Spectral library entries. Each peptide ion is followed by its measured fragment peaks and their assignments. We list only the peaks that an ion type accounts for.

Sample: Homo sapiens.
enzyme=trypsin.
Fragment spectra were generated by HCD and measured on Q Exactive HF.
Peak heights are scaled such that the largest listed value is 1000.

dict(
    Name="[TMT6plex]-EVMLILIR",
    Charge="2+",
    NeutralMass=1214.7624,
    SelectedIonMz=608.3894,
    Mz=np.array([158.093, 175.119, 199.181, 227.176, 230.170, 231.116, 271.177, 288.203, 331.218, 344.200, 359.213, 384.261, 430.286, 458.281, 589.322, 599.388, 674.411, 702.406, 758.497, 815.490, 857.564, 928.574]),
    h=np.array([112, 685, 133, 92, 475, 89, 134, 66, 146, 108, 284, 69, 64, 295, 715, 66, 111, 1000, 94, 438, 196, 85]),
    ion=["y1-NH3", "y1", "LI-CO internal", "LI internal", "cleaved tag", "VM internal", "y2-NH3", "y2", "a1", "VML internal", "b1", "y3-NH3", "a2", "b2", "b3", "precursor-H2O++", "a4", "b4", "y6", "b5", "y7", "b6"]
)
Confidence in the match: 99%

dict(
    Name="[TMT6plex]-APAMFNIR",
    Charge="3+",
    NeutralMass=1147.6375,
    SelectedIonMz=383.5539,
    Mz=np.array([112.087, 120.081, 158.092, 175.119, 230.170, 262.119, 271.176, 273.212, 288.203, 301.207, 385.219, 398.260, 402.246, 441.302, 469.297, 532.289, 549.315, 572.344, 600.338, 680.354]),
    h=np.array([45, 992, 114, 340, 628, 161, 114, 295, 102, 1000, 123, 259, 283, 484, 858, 48, 514, 72, 120, 94]),
    ion=["imm. R-NH3", "imm. F", "y1-NH3", "y1", "cleaved tag", "FN internal", "y2-NH3", "a1", "y2", "b1", "y3-NH3", "b2", "y3", "a3", "b3", "y4-NH3", "y4", "a4", "b4", "y5"]
)
Confidence in the match: 99%

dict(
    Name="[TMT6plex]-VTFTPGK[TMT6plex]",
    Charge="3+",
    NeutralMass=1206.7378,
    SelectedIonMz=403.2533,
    Mz=np.array([120.081, 155.081, 230.170, 265.678, 301.243, 329.238, 376.276, 412.275, 430.286, 433.297, 530.350, 549.360, 559.344, 577.355, 650.406, 660.392, 678.402]),
    h=np.array([526, 22, 630, 182, 242, 469, 280, 174, 789, 1000, 446, 253, 83, 260, 40, 20, 46]),
    ion=["imm. F", "PG internal", "cleaved tag", "y3++", "a1", "b1", "y1", "b2-H2O", "b2", "y2", "y3", "a3", "b3-H2O", "b3", "a4", "b4-H2O", "b4"]
)
Confidence in the match: 99%

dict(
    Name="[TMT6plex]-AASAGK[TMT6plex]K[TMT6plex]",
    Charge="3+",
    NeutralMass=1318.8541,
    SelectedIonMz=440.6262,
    Mz=np.array([230.170, 273.212, 301.207, 367.270, 372.245, 376.276, 459.276, 474.816, 510.335]),
    h=np.array([1000, 86, 114, 53, 65, 544, 55, 57, 84]),
    ion=["cleaved tag", "a1", "b1", "y2++", "b2", "y1", "b3", "y5++", "y6++"]
)
Confidence in the match: 99%

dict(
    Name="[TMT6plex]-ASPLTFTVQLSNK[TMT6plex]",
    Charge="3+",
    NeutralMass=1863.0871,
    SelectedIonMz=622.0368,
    Mz=np.array([120.081, 228.134, 230.170, 301.207, 376.276, 388.239, 400.747, 490.318, 570.382, 577.351, 598.376, 671.429, 681.414, 690.435, 699.424, 801.465, 818.495, 846.492, 929.530, 947.541]),
    h=np.array([1000, 71, 804, 123, 376, 353, 73, 199, 167, 604, 546, 80, 349, 248, 593, 88, 194, 130, 289, 114]),
    ion=["imm. F", "VQ internal", "cleaved tag", "b1", "y1", "b2", "y5-H2O++", "y2", "a4", "y3", "b4", "a5", "b5-H2O", "y4", "b5", "y5-NH3", "y5", "b6", "b7-H2O", "b7"]
)
Confidence in the match: 99%